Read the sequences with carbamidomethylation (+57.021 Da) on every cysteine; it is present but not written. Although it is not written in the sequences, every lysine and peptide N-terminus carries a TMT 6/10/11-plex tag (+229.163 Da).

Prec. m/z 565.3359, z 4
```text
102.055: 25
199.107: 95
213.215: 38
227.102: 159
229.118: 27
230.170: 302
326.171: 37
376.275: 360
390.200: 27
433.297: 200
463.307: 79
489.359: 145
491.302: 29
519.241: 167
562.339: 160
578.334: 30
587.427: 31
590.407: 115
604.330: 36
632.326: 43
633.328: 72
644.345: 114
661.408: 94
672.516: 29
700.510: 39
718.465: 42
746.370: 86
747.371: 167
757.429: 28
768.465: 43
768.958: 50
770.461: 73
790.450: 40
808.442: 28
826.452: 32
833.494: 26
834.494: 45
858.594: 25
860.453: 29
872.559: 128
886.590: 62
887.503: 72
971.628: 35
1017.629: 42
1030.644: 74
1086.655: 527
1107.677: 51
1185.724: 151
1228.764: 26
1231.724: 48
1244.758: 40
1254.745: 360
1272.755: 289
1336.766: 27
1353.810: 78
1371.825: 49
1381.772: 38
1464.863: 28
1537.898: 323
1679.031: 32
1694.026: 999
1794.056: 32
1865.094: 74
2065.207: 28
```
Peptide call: IKGDVDVSVPEVEGK
Conf.: 99%
Runners-up: n/a
Mods: only the fixed ones; Calculated monoisotopic mass: 2257.3138 Da; Precursor error: +0.3 ppm; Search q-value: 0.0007
Peak annotations: 1086.655 b_6 | 1254.745 b_8-18 | 376.275 y_1 | 230.170 whole tag | 1272.755 b_8 | 433.297 y_2 | 562.339 y_3 | 227.102 PE internal | 1185.724 b_7 | 872.559 b_4 | 199.107 PE-28 internal | 661.408 y_4 | 1353.810 b_9-18 | 887.503 y_6 | 1371.825 b_9 | 1244.758 a_8 | 790.450 y_5 | 700.510 b_2 | 326.171 VPE internal | 971.628 b_5 | 672.516 a_2 | 229.118 EV internal | 102.055 imm. E

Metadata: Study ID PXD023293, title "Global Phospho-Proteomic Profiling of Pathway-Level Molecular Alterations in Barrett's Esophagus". Sample: Homo sapiens. Sample details: material: esophageal biopsy; multiplexed: Barrett's esophagus, paired adjacent normal and non-Barrett's control biopsies. For digestion, trypsin was used. Analysis was carried out on Q Exactive HF-X. The software merged each recognised isotope cluster into one peak at charge 1.